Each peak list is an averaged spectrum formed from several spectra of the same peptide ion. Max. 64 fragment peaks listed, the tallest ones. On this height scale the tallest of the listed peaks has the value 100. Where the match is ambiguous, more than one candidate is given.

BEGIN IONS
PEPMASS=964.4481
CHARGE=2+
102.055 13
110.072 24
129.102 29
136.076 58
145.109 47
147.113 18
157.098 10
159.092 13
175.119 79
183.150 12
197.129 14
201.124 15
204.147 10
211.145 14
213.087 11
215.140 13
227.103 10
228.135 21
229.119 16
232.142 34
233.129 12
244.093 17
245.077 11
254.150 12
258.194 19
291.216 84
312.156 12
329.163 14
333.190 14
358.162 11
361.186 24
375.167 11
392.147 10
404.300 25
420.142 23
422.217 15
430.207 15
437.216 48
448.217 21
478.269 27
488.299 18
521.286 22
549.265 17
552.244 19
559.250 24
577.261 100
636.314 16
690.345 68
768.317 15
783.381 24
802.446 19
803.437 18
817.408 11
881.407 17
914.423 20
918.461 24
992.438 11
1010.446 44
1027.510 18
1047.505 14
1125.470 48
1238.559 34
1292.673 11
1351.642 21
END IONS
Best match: (itraq4)-SESELIDELSEDFDR
Posterior probability: 99%
Other candidates: none in contention
PTMs: an iTRAQ 4-plex tag on the N-terminus
Monoisotopic mass: 1926.8816 Da
Explained intensity: 56%
Bonds covered: 12 of 14
Ion assignments: 102.055 imm. E, 145.109 intact tag, 175.119 y1, 201.124 internal-LS, 204.147 a1, 229.119 internal-ID, 232.142 b1, 245.077 internal-DE, 333.190 a2, 358.162 internal-IDE, 361.186 b2, 392.147 internal-EDF, 430.207 b3-H2O, 437.216 y3, 448.217 b3, 549.265 a4, 552.244 y4, 559.250 b4-H2O, 577.261 b4, 690.345 b5, 768.317 y6, 803.437 b6, 881.407 y7, 918.461 b7, 992.438 y8-H2O, 1010.446 y8, 1047.505 b8, 1125.470 y9, 1238.559 y10, 1351.642 y11

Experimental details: Organism(s): Plasmodium falciparum. The method of fragmentation was HCD.